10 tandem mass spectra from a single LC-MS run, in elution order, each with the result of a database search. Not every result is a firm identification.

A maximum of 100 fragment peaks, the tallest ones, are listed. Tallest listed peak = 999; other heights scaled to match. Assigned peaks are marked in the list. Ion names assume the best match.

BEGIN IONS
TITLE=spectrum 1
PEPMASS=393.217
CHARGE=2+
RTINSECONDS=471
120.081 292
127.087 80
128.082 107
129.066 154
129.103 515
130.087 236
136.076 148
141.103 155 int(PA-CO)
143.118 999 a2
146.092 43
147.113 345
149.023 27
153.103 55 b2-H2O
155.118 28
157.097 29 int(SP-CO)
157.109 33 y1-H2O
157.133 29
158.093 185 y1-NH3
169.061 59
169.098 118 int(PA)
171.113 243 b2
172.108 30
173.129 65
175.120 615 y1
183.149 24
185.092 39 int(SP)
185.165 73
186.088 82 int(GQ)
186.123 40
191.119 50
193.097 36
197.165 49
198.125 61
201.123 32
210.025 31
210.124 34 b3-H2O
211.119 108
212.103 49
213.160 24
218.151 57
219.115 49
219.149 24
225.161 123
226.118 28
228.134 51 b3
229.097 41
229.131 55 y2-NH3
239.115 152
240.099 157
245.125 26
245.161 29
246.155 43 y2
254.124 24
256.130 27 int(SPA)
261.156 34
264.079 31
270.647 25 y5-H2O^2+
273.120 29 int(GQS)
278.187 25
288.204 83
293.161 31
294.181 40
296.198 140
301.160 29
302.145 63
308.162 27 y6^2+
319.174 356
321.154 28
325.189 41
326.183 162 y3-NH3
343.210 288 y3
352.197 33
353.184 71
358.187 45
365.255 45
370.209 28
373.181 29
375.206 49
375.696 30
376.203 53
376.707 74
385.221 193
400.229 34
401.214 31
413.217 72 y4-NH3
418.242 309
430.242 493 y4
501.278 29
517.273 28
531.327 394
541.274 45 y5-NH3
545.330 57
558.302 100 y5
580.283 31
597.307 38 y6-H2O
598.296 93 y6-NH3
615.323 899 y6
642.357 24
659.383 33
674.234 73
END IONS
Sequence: GLGQSPAR (99%)
Modified residues: none
Calculated mass: 784.4192 Da
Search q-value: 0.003
Order not shown by the fragments: G1-L2

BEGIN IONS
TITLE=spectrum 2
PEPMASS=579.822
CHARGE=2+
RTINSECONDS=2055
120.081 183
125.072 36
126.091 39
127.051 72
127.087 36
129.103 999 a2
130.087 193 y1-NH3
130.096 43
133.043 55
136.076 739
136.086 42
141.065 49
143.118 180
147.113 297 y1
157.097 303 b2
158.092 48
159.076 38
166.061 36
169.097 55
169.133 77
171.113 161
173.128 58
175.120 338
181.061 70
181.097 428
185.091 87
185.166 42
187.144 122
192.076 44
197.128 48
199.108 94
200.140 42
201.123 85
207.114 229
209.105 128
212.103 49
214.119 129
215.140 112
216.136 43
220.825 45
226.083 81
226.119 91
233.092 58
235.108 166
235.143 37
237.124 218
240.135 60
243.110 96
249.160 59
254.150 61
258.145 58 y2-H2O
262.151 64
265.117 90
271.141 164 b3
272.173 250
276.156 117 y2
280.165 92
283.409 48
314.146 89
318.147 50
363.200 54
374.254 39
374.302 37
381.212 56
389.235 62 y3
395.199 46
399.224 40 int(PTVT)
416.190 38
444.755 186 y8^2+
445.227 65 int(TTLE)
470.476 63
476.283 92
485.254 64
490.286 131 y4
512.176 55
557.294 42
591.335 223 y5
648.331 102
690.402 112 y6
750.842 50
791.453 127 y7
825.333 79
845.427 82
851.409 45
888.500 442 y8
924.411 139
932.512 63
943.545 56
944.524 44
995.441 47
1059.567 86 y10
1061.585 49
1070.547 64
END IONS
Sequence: VGNPTVTTLEK (75%)

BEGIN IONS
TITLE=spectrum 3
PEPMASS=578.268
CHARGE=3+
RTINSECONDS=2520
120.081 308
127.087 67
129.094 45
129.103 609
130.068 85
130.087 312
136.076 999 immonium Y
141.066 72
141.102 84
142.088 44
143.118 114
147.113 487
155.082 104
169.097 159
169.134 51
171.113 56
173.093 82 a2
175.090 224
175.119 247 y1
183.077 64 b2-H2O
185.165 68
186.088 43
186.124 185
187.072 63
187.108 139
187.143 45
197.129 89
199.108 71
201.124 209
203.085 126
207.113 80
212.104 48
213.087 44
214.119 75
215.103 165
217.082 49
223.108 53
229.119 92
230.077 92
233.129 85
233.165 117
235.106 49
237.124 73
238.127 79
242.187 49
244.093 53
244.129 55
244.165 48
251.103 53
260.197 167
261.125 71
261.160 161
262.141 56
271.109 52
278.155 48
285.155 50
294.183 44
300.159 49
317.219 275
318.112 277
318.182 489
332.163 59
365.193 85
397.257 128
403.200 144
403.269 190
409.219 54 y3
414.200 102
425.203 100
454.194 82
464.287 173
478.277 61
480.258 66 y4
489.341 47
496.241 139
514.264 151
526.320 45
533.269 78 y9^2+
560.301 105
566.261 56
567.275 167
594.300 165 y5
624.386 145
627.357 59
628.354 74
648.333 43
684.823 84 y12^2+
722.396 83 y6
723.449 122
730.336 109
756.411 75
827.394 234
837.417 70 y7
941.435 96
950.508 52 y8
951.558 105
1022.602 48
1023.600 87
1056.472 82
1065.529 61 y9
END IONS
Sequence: EAYSSEDLDKNAAYR as its M+1 isotope (99%)
Modified residues: none
Calculated mass: 1730.7748 Da
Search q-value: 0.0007
Order not shown by the fragments: E1-Y3, S4-E6, A13-Y14

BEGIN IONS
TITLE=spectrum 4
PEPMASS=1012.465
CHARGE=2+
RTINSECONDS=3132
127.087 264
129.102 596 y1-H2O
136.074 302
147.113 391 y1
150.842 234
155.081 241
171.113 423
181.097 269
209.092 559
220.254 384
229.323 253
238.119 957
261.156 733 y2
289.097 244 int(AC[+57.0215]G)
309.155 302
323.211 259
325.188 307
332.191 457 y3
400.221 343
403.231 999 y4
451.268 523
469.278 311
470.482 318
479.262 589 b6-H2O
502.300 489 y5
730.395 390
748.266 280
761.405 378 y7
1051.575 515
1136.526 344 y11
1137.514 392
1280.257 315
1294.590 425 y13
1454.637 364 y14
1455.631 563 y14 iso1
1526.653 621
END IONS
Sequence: GAGPTLAC[+57.0215]GTGSC[+57.0215]AC[+57.0215]VVAANK as its M+2 isotope (90%)
Modified residues: carbamidomethylation on C8, carbamidomethylation on C13 and carbamidomethylation on C15
Calculated mass: 2020.9129 Da
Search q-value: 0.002
Order not shown by the fragments: G1-A7, G9-T10, G11-A14, C15-V16

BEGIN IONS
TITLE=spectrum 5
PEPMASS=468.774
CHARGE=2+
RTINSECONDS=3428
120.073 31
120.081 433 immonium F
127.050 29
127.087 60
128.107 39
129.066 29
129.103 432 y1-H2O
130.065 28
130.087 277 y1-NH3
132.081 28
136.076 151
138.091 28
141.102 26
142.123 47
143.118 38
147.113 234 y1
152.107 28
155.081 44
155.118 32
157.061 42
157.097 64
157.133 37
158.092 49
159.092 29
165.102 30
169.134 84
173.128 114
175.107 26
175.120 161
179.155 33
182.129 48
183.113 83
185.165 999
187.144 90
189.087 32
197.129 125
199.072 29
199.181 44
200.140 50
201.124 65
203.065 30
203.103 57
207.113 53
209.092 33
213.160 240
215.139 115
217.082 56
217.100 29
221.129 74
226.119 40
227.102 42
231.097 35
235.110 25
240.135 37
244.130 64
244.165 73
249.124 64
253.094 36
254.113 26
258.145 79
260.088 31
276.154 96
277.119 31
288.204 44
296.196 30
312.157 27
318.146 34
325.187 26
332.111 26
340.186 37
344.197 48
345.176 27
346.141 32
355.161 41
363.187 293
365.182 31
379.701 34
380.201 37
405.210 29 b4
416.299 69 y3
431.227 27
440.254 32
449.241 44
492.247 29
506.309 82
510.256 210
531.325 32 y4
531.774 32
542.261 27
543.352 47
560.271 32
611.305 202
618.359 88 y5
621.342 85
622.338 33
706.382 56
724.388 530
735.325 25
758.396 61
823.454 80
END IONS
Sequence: LFGSDRLK as its M+1 isotope (40%)

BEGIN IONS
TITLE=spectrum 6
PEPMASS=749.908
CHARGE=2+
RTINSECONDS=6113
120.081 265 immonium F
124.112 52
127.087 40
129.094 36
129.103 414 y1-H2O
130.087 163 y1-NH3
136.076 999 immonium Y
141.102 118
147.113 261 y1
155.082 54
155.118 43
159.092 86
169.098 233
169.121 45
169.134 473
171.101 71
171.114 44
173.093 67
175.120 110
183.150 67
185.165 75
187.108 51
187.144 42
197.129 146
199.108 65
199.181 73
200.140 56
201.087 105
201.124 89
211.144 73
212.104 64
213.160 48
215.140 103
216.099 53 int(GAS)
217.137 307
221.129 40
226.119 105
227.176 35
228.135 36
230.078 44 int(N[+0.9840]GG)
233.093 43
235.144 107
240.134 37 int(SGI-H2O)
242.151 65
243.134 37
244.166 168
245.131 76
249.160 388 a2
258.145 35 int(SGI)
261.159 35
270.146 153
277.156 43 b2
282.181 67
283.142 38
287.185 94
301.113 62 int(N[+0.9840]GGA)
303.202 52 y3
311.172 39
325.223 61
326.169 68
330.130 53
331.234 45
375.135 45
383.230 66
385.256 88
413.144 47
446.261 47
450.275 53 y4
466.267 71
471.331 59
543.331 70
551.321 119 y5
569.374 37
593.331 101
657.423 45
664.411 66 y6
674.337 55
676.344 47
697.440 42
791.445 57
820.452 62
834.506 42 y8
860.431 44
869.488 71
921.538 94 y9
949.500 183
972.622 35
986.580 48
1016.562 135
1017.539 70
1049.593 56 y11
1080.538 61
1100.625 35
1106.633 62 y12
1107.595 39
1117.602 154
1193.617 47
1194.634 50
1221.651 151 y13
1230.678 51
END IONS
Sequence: YLN[+0.9840]GGASGILTFGVK as its M+1 isotope (90%)
Modified residues: deamidation on N3
Calculated mass: 1496.7875 Da
Order not shown by the fragments: Y1-L2, G5-A6, G8-I9, G13-V14

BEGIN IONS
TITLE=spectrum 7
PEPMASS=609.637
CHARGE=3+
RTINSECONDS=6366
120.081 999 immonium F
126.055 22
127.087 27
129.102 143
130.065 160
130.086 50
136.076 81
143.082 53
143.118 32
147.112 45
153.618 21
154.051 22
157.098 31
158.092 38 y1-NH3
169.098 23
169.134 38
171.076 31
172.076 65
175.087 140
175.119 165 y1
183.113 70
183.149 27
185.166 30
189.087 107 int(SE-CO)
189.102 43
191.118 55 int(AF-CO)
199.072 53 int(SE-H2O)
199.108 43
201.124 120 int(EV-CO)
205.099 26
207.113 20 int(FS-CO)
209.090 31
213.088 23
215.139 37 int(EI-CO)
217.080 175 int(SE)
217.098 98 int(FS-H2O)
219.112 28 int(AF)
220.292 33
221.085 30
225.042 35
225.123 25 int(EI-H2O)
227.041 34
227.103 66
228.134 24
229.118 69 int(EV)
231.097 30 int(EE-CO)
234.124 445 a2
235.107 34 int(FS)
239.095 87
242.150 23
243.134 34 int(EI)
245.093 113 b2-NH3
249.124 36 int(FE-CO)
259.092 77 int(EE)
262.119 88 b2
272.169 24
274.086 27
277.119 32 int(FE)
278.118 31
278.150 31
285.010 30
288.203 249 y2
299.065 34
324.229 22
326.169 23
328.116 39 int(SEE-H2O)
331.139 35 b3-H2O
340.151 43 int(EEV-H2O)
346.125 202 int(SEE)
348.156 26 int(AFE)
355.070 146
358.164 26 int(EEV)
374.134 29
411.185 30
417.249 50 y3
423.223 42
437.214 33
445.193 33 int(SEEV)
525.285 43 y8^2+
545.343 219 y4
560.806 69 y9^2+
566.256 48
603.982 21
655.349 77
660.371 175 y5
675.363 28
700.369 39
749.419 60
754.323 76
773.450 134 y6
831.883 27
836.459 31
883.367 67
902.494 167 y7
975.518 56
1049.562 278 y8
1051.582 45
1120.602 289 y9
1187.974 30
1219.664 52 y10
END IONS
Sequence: NFSEEVAFEIDKEIR as its M+1 isotope (99%)
Modified residues: none
Calculated mass: 1824.8894 Da
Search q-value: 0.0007
Order not shown by the fragments: N1-F2, S3-E5

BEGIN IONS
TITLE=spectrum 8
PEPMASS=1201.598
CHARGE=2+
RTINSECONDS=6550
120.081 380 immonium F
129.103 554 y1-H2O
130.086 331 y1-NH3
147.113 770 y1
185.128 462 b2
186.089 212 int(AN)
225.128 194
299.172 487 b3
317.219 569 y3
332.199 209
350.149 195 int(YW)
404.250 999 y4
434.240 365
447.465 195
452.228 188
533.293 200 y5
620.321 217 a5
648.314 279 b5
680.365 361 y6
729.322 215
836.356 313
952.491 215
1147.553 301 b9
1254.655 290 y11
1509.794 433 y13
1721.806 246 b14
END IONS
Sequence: IANYWEDVRPVYSQFESGLK as its M+1 isotope (99%)
Modified residues: none
Calculated mass: 2400.1750 Da
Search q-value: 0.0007
Order not shown by the fragments: I1-A2, Y4-W5, E6-D7, V8-R9, P10-Q14, G18-L19

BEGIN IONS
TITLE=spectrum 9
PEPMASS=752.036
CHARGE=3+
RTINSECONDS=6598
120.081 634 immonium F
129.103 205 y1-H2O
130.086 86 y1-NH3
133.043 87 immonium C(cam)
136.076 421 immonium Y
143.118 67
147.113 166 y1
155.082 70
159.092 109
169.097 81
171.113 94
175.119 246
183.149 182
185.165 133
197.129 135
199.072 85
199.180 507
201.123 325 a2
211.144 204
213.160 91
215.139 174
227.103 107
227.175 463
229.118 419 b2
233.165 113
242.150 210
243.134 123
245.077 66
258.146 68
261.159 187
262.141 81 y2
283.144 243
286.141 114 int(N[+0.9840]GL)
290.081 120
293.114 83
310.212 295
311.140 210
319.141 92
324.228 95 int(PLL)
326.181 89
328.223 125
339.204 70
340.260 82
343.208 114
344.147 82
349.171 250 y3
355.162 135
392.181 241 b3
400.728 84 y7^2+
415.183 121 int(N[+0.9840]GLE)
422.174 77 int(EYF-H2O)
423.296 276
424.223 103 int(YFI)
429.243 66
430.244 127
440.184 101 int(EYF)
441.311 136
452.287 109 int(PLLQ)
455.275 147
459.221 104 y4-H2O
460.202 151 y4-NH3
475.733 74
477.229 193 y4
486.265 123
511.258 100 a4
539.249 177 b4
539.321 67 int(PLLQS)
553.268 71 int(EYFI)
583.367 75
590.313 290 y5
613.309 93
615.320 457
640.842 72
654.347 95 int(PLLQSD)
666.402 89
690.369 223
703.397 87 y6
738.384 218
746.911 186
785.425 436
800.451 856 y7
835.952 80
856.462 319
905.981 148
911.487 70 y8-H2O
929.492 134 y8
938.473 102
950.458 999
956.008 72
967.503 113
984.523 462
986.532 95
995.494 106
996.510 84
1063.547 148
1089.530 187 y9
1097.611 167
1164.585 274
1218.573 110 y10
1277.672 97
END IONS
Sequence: VEYFIVN[+0.9840]GLEC[+57.0215]EPLLQSDK (90%)
Modified residues: deamidation on N7 and carbamidomethylation on C11
Calculated mass: 2253.0875 Da
Order not shown by the fragments: V1-E2, I5-L9

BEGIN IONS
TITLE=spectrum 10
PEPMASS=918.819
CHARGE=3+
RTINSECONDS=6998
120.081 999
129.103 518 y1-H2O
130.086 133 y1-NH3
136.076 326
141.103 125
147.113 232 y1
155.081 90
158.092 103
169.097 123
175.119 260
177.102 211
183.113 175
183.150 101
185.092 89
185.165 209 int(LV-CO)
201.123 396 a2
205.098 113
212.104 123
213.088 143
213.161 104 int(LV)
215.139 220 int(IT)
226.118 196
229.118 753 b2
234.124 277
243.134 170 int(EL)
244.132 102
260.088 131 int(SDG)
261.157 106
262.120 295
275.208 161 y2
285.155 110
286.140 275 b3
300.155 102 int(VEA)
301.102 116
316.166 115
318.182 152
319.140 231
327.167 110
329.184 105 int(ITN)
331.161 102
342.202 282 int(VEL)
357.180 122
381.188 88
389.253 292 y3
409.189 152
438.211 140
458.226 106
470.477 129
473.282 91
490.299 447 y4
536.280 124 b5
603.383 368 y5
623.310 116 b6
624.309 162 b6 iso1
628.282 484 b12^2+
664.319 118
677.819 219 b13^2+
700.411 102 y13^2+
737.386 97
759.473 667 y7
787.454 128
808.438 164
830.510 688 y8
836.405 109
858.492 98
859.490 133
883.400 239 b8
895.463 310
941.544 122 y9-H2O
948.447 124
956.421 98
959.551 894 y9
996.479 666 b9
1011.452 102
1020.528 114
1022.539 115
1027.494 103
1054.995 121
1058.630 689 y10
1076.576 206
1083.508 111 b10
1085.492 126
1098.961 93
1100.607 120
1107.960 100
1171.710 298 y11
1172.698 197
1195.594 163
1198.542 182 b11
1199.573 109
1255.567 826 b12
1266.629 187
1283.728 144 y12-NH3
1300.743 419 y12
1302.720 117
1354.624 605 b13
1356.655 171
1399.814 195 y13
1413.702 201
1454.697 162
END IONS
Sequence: DLGIHSEMISDGVVELVEAGVITNKK as its M+1 isotope (99%)
Modified residues: none
Calculated mass: 2752.4317 Da
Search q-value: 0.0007
Order not shown by the fragments: D1-L2, I4-H5, E7-M8, G20-V21

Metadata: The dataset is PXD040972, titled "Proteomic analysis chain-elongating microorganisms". Recorded for this sample: organism: Clostridium kluyveri-dominated enrichment culture; material: cell pellet; medium: mineral medium. Digestion protease: trypsin. Setup: Q Exactive, HCD.